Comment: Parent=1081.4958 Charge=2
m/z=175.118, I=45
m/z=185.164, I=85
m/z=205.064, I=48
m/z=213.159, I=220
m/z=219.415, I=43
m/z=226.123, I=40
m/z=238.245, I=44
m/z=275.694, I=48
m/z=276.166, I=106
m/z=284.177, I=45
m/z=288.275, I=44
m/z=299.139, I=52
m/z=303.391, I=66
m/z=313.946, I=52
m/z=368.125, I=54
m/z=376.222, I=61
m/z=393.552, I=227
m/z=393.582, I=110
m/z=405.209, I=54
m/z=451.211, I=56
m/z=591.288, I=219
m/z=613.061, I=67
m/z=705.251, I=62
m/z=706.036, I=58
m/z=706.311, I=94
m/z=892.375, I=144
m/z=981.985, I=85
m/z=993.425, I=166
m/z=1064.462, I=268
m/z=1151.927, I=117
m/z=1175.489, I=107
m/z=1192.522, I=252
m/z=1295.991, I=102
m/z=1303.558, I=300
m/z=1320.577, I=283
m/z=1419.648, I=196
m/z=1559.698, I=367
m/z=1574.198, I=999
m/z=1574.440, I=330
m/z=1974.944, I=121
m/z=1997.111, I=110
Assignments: 175.118 y1, 276.166 y2, 405.209 y3, 591.288 y4, 706.311 y5, 892.375 y7, 993.425 y8, 1064.462 y9, 1192.522 y10, 1320.577 y11, 1419.648 y12, 213.159 b2, 376.222 b3, 1175.489 y10-NH3, 1303.558 y11-NH3, 1559.698 y14-CH4SO, 185.164 a2, 205.064 internal-GM(+15.99), 368.125 internal-YGM(+15.99)
Assignment: IVYYGM(+15.99)VQQATGEDWETR [99%]
Mods: oxidation on M6 | Chemical formula: C95H140N24O32S | Calculated mass: 2160.9786 Da | Error: -0.7 ppm | Backbone bonds with an ion: 13 of 17 | Precursor neutral mass: 2160.977 Da | Order taken from the database: I1-V2, Y4-M6, G12-E13

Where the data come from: The biological source of the sample is Schistosoma mansoni. The sample: material: esophageal fragment of adult worm; time: adult, 45 days after mouse infection. The proteins underwent trypsin digestion. The peptides were measured on Q Exactive HF.